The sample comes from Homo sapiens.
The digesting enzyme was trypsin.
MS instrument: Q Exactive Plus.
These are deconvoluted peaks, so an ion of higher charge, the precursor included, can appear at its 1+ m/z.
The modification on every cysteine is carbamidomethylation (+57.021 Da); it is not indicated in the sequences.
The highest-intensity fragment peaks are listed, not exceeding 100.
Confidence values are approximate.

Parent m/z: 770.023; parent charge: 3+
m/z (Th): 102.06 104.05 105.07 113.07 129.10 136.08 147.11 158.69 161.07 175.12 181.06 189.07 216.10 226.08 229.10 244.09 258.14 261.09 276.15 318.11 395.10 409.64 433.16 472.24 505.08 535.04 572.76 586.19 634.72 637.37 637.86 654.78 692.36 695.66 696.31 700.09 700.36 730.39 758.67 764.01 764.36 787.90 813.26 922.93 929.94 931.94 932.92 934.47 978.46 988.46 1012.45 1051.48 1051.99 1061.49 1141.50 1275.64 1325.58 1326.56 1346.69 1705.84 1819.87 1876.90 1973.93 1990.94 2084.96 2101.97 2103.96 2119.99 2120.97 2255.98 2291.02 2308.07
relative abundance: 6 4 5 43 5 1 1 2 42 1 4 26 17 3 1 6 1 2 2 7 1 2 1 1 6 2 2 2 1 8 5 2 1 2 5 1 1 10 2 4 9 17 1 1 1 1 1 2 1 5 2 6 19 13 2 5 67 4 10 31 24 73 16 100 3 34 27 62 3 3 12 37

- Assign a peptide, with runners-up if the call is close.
  GMENGNMDLASQEKERLEEK, near certain

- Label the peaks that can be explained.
  147.11 y1 +K, 276.15 y2 +E, 1275.64 y10, 1346.69 y11 +A, 730.39 y12^2 +L, 787.90 y13^2 +D, 1705.84 y14 +M, 1819.87 y15 +N, 1876.90 y16 +G, 1990.94 y17 +N, 2119.99 y18 +E, 189.07 b2 +GM, 318.11 b3 +E, 129.10 y1-H2O, 258.14 y2-H2O, 929.94 y16-H2O^2, 1973.93 y17-NH3, 2101.97 y18-H2O, 1051.48 y18-H2O^2, 1051.99 y18-NH3^2, 586.19 b6-NH3, 161.07 a2, 764.01 prec-H2O^3, 216.10 SQ internal, 226.08 EN-H2O internal, 244.09 EN internal, 261.09 ME internal, 102.06 imm(E), 104.05 imm(M)

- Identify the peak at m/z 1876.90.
  mz=1876.90; ion=y16; description=the last 16 residues (GNMDLASQEKERLEEK), charge 1+

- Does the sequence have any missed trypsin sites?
  No cut occurred after K14 and R16, so the count is 2.